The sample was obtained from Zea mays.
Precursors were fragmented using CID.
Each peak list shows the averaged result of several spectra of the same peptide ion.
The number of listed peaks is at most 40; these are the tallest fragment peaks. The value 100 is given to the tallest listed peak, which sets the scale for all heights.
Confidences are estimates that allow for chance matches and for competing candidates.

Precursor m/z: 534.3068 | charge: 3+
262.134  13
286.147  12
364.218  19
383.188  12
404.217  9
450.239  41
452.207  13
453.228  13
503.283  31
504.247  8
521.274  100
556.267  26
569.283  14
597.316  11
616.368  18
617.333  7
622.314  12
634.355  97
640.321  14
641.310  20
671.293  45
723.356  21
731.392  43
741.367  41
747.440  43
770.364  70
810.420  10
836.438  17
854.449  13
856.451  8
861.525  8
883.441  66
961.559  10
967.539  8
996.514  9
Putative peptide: EKPDVATLLLAFQR (0.99)
Molecular formula: C73H121N19O21
Bonds covered: 7 of 13
Order not shown by the fragments: E1-V5, F12-R14
Ions assigned: 521.274: y(4)+, 634.355: y(5)+, 747.440: y(6)+, 741.367: b(7)+, 450.239: y(3)+, 723.356: b(7)-H2O+, 836.438: b(8)-H2O+, 640.321: b(6)+, 569.283: b(5)+, 452.207: b(4)-H2O+, 854.449: b(8)+, 622.314: b(6)-H2O+, 383.188: int(PDVA), 286.147: y(2)-NH3+, 597.316: int(PDVATL), 961.559: y(8)+, 967.539: b(9)+, 504.247: y(4)-NH3+, 617.333: y(5)-NH3+